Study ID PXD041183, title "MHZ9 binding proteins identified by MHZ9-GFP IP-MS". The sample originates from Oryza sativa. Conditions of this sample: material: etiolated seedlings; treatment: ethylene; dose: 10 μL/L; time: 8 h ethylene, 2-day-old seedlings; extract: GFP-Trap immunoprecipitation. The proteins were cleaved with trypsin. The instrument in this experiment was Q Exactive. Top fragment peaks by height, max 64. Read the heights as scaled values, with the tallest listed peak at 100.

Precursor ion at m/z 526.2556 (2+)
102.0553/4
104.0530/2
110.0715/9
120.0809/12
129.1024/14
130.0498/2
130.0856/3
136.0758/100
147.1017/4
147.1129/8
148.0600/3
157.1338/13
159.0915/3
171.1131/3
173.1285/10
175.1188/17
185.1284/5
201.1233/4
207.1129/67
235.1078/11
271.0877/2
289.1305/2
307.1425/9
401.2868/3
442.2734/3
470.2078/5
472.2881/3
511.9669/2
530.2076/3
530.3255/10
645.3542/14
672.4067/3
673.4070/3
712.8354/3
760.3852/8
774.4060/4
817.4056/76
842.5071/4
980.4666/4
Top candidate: AYGDDEIIR
Posterior probability: 0.99
Theoretical neutral mass: 1050.4982 Da
Precursor error: -1.5 ppm
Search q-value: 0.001
Measured neutral mass: 1050.497 Da
Explained peaks: imm(Y) at 136.08, y7 at 817.41, a2 at 207.11, y1 at 175.12, y5 at 645.35, b2 at 235.11, y4 at 530.33, y6 at 760.39, imm(E) at 102.06, y8 at 980.47, y3 at 401.29